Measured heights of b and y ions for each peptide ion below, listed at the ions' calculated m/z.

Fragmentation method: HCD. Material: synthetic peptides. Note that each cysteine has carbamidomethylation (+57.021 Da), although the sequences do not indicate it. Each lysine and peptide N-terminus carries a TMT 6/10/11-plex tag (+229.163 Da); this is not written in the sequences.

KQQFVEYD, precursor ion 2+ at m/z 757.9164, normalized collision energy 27
134.045 2 y1
297.108 7 y2
426.151 1 y3
495.810 30 b4++
545.345 47 b5++
587.428 3 b1
609.866 100 b6++
691.398 37 b7++
715.487 2 b2
843.545 1 b3
990.614 2 b4
1089.682 2 b5
1218.725 1 b6

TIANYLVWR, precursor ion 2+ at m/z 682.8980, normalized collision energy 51
175.119 59 y1
331.218 55 b1
361.198 13 y2
444.302 44 b2
460.267 6 y3
515.339 58 b3
573.351 3 y4
629.382 100 b4
736.414 1 y5
792.445 15 b5
850.457 1 y6
905.529 2 b6
921.494 2 y7

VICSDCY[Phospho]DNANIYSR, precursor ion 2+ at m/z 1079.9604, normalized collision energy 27
175.119 13 y1
262.151 18 y2
329.239 83 b1
425.214 39 y3
442.323 63 b2
538.298 16 y4
602.353 28 b3
689.385 15 b4
804.412 80 b5
837.421 100 y7
1207.473 14 b7
1322.500 57 b8
1355.509 38 y10
1470.536 14 y11
1557.568 19 y12
1717.598 27 y13
1734.707 24 b12
1830.682 22 y14

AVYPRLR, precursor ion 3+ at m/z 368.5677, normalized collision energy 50
175.119 43 y1
271.182 15 y4++
288.203 13 y2
301.207 100 b1
400.276 15 b2
541.357 2 y4

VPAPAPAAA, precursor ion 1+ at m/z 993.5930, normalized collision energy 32
232.129 1 y3
329.182 82 y4
329.239 100 b1
400.219 5 y5
426.291 12 b2
497.272 50 y6
497.328 42 b3
568.309 7 y7
594.381 4 b4
665.362 46 y8
833.508 6 b7
904.545 6 b8

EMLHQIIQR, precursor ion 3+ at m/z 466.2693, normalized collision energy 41
175.119 59 y1
303.178 12 y2
359.213 62 b1
370.702 8 b4++
416.262 32 y3
434.731 6 b5++
490.253 100 b2
529.346 30 y4
603.337 59 b3
657.404 26 y5
740.396 9 b4
794.463 5 y6

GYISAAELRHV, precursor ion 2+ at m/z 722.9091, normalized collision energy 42
255.145 98 y2
287.192 73 b1
411.246 21 y3
450.255 100 b2
524.330 81 y4
563.339 33 b3
595.840 39 b9++
650.371 54 b4
721.408 76 b5
792.445 71 b6
882.479 34 y8
921.488 99 b7
1034.572 25 b8

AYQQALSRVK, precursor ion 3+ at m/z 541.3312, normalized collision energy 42
301.207 91 b1
316.226 4 y3++
359.742 5 y4++
376.276 100 y1
416.284 5 y5++
451.803 7 y6++
464.271 73 b2
475.344 70 y2
515.832 8 y7++
574.325 23 b8++
579.861 17 y8++
592.329 76 b3
623.859 3 b9++
631.445 2 y3
661.393 34 y9++
718.477 7 y4
720.388 55 b4
791.425 39 b5
831.561 6 y5
902.598 8 y6
904.509 7 b6
991.541 5 b7
1030.657 6 y7
1158.716 5 y8

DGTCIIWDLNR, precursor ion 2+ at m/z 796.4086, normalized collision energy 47
175.119 100 y1
289.162 17 y2
345.197 54 b1
402.246 75 y3
503.266 36 b3
517.273 7 y4
663.297 73 b4
703.352 5 y5
776.381 21 b5
816.436 2 y6
889.465 5 b6
1190.571 1 b8
1247.620 2 y10

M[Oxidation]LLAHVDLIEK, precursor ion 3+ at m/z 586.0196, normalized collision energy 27
376.276 31 y1
406.239 90 b5++
455.773 38 b6++
473.295 3 y6++
490.290 3 b2
505.318 100 y2
513.286 93 b7++
541.824 5 y7++
569.828 71 b8++
603.374 6 b3
618.402 65 y3
626.370 23 b9++
674.411 32 b4
690.892 10 b10++
731.486 30 y4
811.470 9 b5
846.513 58 y5
945.582 18 y6

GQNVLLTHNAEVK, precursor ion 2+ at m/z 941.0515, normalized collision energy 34
287.192 13 b1
376.276 84 y1
415.250 19 b2
475.344 62 y2
529.293 56 b3
603.843 23 b9++
604.387 28 y3
628.362 85 b4
639.362 12 b10++
675.424 38 y4
703.883 23 b11++
741.446 100 b5
753.417 17 b12++
789.467 54 y5
854.530 73 b6
926.526 72 y6
955.577 54 b7
1027.573 65 y7
1092.636 23 b8
1140.657 42 y8
1206.679 18 b9
1253.741 47 y9
1277.716 15 b10
1406.759 32 b11
1505.827 21 b12

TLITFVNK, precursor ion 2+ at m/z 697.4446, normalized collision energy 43
331.218 100 b1
376.276 36 y1
444.302 87 b2
490.319 40 y2
557.386 37 b3
589.387 20 y3
658.434 28 b4
736.456 14 y4
805.502 13 b5
837.503 17 y5
904.570 5 b6
950.587 6 y6
1018.613 2 b7
1063.671 3 y7